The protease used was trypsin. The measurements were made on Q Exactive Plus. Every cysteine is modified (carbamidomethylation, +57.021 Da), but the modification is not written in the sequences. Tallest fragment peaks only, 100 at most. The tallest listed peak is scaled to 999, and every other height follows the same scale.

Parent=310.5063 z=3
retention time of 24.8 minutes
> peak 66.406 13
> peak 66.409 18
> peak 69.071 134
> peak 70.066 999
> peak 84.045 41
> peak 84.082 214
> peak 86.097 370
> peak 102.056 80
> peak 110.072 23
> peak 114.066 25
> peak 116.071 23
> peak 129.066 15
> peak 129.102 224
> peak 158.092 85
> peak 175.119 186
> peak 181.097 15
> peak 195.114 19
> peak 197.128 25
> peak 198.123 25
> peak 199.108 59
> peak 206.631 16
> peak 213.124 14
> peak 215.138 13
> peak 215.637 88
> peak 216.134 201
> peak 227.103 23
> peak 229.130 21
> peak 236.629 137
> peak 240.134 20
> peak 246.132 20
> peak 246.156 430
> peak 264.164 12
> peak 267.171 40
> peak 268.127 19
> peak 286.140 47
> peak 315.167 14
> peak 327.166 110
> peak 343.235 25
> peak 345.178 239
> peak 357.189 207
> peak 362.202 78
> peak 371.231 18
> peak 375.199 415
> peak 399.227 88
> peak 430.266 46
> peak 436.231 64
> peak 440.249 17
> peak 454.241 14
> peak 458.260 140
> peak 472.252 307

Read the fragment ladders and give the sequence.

The neutral mass is 928.497 Da for the 3+ precursor at m/z 310.5063.

The y series is read from the C-terminus and starts from water plus a proton (19.018):
y1 175.119: +156.101 = R
y2 246.156: +71.037 = A
y3 375.199: +129.043 = E
y4 472.252: +97.053 = P
Going from the last y ion to the whole peptide (MH+): 457.25 = residues not identified by this step

b ladder from the N-terminus, baseline proton = 1.007:
b2 216.134: +215.127 = a gap that fits K + S (order open)
b3 345.178: +129.044 = E
b4 458.260: +113.082 = L/I

Together the steps give {215.127}ELPEAR, with each open stretch written as its mass. Each L may be isoleucine.

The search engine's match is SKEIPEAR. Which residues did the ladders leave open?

215.127 = SK (calculated 215.127)
The whole peptide comes to 928.498 Da, against 928.497 measured.

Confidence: almost certain
Labelled peaks:
ion	m/z
immonium P	70.07
y2	246.16
y3	375.20
immonium L/I	86.10
y4	472.25
b3	345.18
immonium K-NH3	84.08
y3-H2O	357.19
b2	216.13
y1	175.12
b4	458.26
y4(2+)	236.63
b3-H2O	327.17
y1-NH3	158.09
immonium E	102.06
b2-NH3	199.11
a4	430.27
immonium E-H2O	84.05
b2-H2O	198.12
int(PE)	227.10
y2-NH3	229.13
int(KEI)	371.23
b4-H2O	440.25
y4-H2O	454.24